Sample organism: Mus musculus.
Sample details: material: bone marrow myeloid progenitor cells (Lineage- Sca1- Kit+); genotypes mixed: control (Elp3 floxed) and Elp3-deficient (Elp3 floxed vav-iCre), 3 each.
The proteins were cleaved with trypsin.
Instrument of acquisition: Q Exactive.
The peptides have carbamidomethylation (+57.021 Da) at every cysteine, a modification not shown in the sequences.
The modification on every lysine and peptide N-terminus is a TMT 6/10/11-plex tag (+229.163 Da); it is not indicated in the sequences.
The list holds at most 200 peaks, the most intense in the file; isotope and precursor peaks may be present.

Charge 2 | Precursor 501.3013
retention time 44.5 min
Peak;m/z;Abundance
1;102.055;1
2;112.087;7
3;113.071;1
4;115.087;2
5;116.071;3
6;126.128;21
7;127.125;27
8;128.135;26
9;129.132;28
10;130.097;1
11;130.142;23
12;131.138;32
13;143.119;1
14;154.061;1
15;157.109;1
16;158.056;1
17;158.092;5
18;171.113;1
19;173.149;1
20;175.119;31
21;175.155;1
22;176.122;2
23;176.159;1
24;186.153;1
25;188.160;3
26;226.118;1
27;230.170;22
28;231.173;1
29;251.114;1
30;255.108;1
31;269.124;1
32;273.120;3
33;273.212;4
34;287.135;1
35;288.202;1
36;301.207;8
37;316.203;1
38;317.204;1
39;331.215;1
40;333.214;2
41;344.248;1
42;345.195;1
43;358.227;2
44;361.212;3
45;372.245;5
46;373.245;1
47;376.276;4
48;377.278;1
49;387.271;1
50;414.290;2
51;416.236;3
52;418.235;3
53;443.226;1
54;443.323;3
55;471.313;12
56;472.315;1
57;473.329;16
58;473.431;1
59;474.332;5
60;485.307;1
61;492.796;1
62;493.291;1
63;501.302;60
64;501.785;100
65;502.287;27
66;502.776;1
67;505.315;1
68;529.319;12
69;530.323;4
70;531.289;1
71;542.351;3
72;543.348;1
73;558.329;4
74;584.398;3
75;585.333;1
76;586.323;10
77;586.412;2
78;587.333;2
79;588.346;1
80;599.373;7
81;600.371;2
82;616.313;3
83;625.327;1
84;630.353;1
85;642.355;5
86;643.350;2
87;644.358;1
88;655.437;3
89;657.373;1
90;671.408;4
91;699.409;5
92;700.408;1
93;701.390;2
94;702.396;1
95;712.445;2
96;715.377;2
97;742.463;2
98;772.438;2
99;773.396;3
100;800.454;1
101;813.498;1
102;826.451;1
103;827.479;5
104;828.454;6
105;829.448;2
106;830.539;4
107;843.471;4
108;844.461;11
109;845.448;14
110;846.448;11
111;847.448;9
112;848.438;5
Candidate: AAVAGLDR
Match probability: 99%
Formula: C40[13C]4H77N12[15N]O13; Calculated mass: 1000.5868 Da; Precursor mass error: +1.2 ppm; Backbone bonds with an ion: 6 of 7; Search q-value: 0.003; Protein match: Trifunctional purine biosynthetic protein adenosine-3 (Gart, Q64737); Position in protein: 845-852; Measured neutral mass: 1000.588 Da
Peak identities: precursor^2 501.302 | reporter ion 131.138 | y1 175.119 | reporter ion 129.132 | reporter ion 127.125 | reporter ion 128.135 | reporter ion 130.142 | intact tag 230.170 | reporter ion 126.128 | b3 471.313 | b1 301.207 | b5 599.373 | imm R-NH3 112.087 | b7 827.479 | y1-NH3 158.092 | b2 372.245 | a1 273.212 | b4 542.351 | y2-NH3 273.120 | a3 443.323 | b5 iso1 600.371 | y7 701.390 | y1 iso1 176.122 | a2 344.248 | intact tag iso1 231.173 | b2 iso1 373.245 | b3 iso1 472.315 | y7 iso1 702.396 | y5 531.289 | y1-H2O 157.109 | y6 630.353 | y4-NH3 443.226
Looks chimeric with: MGPAIER/2 at m/z 501.78, with b2 418.235 | y5 585.333 | b4 586.323 | y6 642.355 | b5 699.409 | b6 828.454